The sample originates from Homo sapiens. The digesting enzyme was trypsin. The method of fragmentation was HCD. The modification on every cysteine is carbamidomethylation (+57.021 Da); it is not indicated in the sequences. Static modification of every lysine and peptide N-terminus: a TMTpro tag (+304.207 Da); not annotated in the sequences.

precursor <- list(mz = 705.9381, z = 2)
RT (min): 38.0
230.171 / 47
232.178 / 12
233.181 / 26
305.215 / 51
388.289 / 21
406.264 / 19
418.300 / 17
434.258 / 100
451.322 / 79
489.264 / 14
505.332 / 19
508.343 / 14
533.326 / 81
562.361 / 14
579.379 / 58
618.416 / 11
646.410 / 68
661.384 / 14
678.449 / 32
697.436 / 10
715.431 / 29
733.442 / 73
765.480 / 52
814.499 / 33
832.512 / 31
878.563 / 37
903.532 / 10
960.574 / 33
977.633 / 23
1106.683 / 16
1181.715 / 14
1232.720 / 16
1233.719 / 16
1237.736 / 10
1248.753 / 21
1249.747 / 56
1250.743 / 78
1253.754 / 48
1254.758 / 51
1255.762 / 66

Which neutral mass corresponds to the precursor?
Computed: 1409.862 Da. Method: (m/z − 1.00728) × 2.

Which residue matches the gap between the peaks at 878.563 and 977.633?
Spacing 99.070 -> valine (V), residue mass 99.068.

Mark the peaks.
ion	m/z
whole tag	305.215
a(1)	406.264
b(1)	434.258
y(1)	451.322
a(2)	505.332
b(2)	533.326
y(2)	579.379
a(3)	618.416
b(3)	646.410
y(3)	678.449
precursor-NH3²⁺	697.436
b(4)-H2O	715.431
b(4)	733.442
y(4)	765.480
b(5)-H2O	814.499
b(5)	832.512
y(5)	878.563
b(6)	960.574
y(6)	977.633

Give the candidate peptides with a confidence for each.
#1 EVLSVQK: 0.90

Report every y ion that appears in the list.
y1, y2, y3, y4, y5 and y6.

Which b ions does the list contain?
b1, b2, b3, b4, b5 and b6.